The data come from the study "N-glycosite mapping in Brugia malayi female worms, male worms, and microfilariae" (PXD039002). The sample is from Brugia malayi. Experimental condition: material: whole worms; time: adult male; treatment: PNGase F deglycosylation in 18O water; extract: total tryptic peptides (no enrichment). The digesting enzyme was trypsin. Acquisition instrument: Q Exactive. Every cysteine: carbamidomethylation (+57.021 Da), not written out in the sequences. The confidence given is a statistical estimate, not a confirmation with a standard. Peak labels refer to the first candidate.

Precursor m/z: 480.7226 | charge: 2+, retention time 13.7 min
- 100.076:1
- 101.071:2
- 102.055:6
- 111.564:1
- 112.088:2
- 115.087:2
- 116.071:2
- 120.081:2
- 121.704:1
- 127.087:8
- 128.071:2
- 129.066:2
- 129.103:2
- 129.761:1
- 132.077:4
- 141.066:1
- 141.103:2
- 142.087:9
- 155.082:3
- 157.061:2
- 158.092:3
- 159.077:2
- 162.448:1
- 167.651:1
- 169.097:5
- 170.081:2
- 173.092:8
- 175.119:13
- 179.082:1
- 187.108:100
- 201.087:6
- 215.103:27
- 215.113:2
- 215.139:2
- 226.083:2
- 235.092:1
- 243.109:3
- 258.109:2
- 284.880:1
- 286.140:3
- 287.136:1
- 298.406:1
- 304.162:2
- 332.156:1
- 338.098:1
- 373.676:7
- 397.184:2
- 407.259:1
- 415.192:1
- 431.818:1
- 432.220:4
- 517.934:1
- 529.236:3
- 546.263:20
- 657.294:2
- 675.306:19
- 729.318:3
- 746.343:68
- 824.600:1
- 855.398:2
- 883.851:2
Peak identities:
| m/z | ion |
|---|---|
| 175.119 | y1 +R |
| 304.162 | y2 +E |
| 432.220 | y3 +Q |
| 546.263 | y4 +N |
| 675.306 | y5 +E |
| 746.343 | y6 +A |
| 373.676 | y6^2+ |
| 215.103 | b2 +DV |
| 286.140 | b3 +A |
| 158.092 | y1-NH3 |
| 287.136 | y2-NH3 |
| 415.192 | y3-NH3 |
| 529.236 | y4-NH3 |
| 729.318 | y6-NH3 |
| 187.108 | a2 |
| 173.092 | AE-CO internal |
| 201.087 | AE internal |
| 215.113 | NQ-CO internal |
| 243.109 | NQ internal |
| 258.109 | QE internal |
| 101.071 | imm. Q |
| 102.055 | imm. E |
| 112.088 | imm. R-NH3 |
Proposed peptide: DVAENQER (prob. 0.99)
Mods: none
Formula: C37H61N13O17
Neutral mass: 959.431 Da
Order not shown by the fragments: D1-V2